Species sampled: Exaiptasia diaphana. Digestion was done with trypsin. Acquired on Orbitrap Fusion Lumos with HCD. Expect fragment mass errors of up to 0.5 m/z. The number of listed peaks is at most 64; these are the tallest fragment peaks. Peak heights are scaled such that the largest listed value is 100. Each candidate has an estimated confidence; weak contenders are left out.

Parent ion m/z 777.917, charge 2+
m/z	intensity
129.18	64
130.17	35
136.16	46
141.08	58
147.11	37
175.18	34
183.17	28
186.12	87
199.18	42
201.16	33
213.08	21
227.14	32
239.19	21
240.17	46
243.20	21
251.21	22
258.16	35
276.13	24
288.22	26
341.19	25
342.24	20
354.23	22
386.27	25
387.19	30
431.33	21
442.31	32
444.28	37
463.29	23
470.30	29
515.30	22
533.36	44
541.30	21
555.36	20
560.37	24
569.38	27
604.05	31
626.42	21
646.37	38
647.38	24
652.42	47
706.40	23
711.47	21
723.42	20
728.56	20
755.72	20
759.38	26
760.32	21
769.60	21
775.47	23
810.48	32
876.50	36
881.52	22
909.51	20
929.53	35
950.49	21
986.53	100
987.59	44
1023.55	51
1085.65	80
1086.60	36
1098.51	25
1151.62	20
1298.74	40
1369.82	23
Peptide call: (cam)-KANVVGPWIEQEK
Conf.: 75%
Alternative assignments: K(cam)ANVVGPWIEQEK (5%)
Neutral mass: 1553.819 Da
What each peak is (best match): 986.53 (y8) | 186.12 (b1) | 1085.65 (y9) | 129.18 (y1-18) | 240.17 (b2-17) | 987.59 (y8 iso1) | 533.36 (y4) | 1298.74 (y11) | 646.37 (y5) | 147.11 (y1) | 1086.60 (y9 iso1) | 929.53 (y7) | 442.31 (a4) | 470.30 (b4) | 569.38 (b5) | 386.27 (y3-18) | 276.13 (y2) | 706.40 (b7-17) | 1369.82 (y12) | 515.30 (y4-18) | 881.52 (a8) | 354.23 (b3-17) | 626.42 (b6) | 239.19 (b2-18) | 541.30 (a5) | 723.42 (b7) | 909.51 (b8) | 1151.62 (b10)